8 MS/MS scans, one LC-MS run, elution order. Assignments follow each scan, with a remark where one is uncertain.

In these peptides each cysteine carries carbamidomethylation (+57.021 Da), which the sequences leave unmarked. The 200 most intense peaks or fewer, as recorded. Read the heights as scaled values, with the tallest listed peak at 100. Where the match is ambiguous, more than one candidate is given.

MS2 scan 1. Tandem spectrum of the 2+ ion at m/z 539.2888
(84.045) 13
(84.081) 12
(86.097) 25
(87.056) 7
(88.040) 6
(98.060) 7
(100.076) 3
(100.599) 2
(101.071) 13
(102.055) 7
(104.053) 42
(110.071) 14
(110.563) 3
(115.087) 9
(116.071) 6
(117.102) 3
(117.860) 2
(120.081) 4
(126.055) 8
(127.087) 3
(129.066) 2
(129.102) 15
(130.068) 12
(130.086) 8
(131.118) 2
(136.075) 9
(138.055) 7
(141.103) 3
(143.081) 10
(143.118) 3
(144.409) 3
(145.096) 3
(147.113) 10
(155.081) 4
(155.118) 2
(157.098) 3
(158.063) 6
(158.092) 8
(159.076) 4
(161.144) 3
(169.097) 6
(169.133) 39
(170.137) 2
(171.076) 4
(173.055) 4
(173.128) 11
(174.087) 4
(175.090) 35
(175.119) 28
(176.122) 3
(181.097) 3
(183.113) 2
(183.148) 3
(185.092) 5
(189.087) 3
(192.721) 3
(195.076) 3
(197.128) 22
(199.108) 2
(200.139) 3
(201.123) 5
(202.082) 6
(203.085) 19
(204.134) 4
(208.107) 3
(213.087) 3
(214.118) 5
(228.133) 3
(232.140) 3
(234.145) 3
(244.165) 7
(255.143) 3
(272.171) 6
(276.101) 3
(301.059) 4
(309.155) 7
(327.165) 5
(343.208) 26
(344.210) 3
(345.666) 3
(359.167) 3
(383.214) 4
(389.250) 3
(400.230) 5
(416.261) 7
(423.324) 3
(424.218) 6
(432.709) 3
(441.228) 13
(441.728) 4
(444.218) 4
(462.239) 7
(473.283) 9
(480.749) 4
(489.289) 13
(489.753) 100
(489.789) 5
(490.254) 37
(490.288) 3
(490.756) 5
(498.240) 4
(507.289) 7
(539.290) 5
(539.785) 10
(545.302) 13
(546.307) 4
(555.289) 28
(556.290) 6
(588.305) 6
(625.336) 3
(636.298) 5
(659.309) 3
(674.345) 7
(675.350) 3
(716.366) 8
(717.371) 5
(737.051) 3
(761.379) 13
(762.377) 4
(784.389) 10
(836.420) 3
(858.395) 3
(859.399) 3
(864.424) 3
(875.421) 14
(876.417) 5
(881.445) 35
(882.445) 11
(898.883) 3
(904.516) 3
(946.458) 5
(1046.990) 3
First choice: VPPTQPDAPR (0.99)
Backbone bonds with an ion: 7 of 9
Peak assignments: imm(Q-17) at 84.045, imm(D) at 88.040, imm(Q) at 101.071, y1-17 at 158.092, a2 at 169.133, a2+i at 170.137, y1 at 175.119, y1+i at 176.122, b2 at 197.128, y2-17 at 255.143, y2 at 272.171, internal-PTQ-18 at 309.155, internal-PTQ at 327.165, y3 at 343.208, y3+i at 344.210, internal-PPTQ at 424.218, y8-17^2 at 432.709, y8^2 at 441.228, y8^2+i at 441.728, y9-18^2 at 480.749, y9^2 at 489.753, y9^2+i at 490.254, y9^2+2i at 490.756, precursor^2 at 539.290, y5 at 555.289, y5+i at 556.290, internal-PPTQPD at 636.298, y7 at 784.389, y8-17 at 864.424, y8 at 881.445, y8+i at 882.445
Looks chimeric with: MANSEEQLR, 2+, precursor 539.25. Ions: b2 at 203.085, y3 at 416.261, y4 at 545.302, y5 at 674.345, y6 at 761.379, y7 at 875.421, y8 at 946.458

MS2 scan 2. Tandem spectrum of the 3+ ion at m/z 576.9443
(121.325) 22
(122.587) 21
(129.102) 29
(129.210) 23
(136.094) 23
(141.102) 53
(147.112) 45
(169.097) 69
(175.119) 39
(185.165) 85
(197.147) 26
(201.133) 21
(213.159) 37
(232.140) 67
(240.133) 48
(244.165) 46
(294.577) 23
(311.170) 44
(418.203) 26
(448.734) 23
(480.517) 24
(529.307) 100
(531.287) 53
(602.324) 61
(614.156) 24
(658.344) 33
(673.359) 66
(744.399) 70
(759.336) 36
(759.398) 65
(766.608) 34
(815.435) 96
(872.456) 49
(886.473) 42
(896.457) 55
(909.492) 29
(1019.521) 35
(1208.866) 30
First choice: IVDDNFEHTEPASVR (0.90)
Backbone bonds with an ion: 6 of 14
Peak assignments: y1 at 175.119, a2 at 185.165, b2 at 213.159, y8^2 at 448.734, y5 at 529.307, y6 at 658.344, y7 at 759.398, y8 at 896.457

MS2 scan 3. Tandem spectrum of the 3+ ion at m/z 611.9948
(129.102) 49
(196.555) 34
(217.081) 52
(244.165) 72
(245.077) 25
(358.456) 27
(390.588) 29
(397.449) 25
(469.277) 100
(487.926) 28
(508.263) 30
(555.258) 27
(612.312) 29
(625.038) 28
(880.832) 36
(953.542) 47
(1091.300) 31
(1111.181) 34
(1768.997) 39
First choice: DEVIRPLSAPATDPQPK (0.60)
Peak assignments: y1-18 at 129.102, a2 at 217.081, y2 at 244.165, b2 at 245.077, y4 at 469.277

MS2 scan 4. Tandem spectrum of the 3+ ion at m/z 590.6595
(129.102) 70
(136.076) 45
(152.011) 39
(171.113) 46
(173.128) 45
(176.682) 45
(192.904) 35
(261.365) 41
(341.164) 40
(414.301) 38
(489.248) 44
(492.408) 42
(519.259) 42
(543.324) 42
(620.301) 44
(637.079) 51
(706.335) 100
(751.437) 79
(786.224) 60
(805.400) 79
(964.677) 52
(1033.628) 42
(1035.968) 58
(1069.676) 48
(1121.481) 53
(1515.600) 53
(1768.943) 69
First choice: TPPLLTGALTVSTQNEK (0.60)
Peak assignments: y1-18 at 129.102, a2 at 171.113, y6 at 706.335, b8 at 751.437, y7 at 805.400

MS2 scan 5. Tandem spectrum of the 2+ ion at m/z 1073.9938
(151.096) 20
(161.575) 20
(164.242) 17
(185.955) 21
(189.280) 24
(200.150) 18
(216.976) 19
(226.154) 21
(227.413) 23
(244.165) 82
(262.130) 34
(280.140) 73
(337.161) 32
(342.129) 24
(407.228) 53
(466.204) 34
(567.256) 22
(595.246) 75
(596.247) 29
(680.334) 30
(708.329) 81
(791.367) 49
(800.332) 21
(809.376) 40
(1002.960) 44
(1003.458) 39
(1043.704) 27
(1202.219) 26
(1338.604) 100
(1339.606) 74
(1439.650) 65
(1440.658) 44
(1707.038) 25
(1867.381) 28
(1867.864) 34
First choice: AAHGEEITPEDVMSAAMYPK (0.99)
Backbone bonds with an ion: 9 of 19
Peak assignments: y2-18 at 226.154, y2 at 244.165, b3-18 at 262.130, b3 at 280.140, b4 at 337.161, internal-PED at 342.129, y3 at 407.228, b5 at 466.204, b6 at 595.246, b6+i at 596.247, a7 at 680.334, b7 at 708.329, b8-18 at 791.367, b8 at 809.376, y18^2 at 1002.960, y18^2+i at 1003.458, y12 at 1338.604, y12+i at 1339.606, y13 at 1439.650, y13+i at 1440.658

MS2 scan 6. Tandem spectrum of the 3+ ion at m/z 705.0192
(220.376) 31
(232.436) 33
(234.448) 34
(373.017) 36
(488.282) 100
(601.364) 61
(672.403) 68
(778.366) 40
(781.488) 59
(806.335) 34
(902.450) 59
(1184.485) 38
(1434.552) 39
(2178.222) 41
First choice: SSQLLSHTDEIDDAIAELR (0.60)
Peak assignments: y4 at 488.282, y5 at 601.364, y6 at 672.403, y8 at 902.450

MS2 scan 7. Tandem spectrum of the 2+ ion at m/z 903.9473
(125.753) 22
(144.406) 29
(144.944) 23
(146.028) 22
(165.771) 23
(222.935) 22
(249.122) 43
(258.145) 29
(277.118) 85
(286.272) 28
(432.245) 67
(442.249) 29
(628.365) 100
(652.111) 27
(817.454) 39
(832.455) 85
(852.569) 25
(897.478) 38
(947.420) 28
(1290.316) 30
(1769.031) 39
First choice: FEIGDGENLGFPVGVEK (0.90)
Backbone bonds with an ion: 4 of 16
Peak assignments: a2 at 249.122, y2-18 at 258.145, b2 at 277.118, y4 at 432.245, y6 at 628.365, y8 at 832.455

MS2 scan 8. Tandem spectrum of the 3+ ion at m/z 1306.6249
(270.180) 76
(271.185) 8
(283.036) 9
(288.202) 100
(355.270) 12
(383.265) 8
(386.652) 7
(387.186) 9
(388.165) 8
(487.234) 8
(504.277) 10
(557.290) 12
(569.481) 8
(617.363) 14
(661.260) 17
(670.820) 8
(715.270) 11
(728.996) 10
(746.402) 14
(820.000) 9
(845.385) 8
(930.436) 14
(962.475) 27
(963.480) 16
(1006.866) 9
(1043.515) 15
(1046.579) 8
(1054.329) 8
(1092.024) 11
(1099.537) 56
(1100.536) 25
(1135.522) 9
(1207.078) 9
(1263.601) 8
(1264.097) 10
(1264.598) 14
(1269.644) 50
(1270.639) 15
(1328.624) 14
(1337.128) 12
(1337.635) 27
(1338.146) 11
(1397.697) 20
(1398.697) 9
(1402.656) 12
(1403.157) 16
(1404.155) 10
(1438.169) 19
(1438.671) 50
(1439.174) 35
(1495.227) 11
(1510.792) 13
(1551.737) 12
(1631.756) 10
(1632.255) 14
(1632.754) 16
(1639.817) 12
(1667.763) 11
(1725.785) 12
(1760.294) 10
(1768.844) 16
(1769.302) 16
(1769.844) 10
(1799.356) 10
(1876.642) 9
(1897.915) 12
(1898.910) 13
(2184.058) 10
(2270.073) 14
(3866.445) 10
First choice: VVAISDACNIAMFNAASGEVEEELQGIHSEEITDLR (0.99)
Backbone bonds with an ion: 22 of 35
Peak assignments: b3 at 270.180, b3+i at 271.185, y2 at 288.202, a4 at 355.270, b4 at 383.265, internal-AISD at 387.186, internal-CNI at 388.165, y4 at 504.277, y5 at 617.363, y6 at 746.402, b9 at 930.436, y8 at 962.475, y8+i at 963.480, b10 at 1043.515, y19^2 at 1092.024, y9 at 1099.537, y9+i at 1100.536, y23^2 at 1263.601, y23^2+i at 1264.097, y23^2+2i at 1264.598, y11 at 1269.644, y11+i at 1270.639, y24-17^2 at 1328.624, y24^2 at 1337.128, y24^2+i at 1337.635, y24^2+2i at 1338.146, y12 at 1397.697, y12+i at 1398.697, y25^2 at 1402.656, y25^2+i at 1403.157, y26^2 at 1438.169, y26^2+i at 1438.671, y26^2+2i at 1439.174, y13 at 1510.792, y28^2 at 1551.737, y29^2 at 1631.756, y29^2+i at 1632.255, y29^2+2i at 1632.754, y14 at 1639.817, y16 at 1897.915, y16+i at 1898.910, y20 at 2270.073

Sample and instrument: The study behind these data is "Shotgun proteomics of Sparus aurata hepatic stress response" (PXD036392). The sample material stems from Sparus aurata. Recorded for this sample: material: liver; trial: net handling; time: 45 days. The proteins had been digested by trypsin. Acquired on Q Exactive.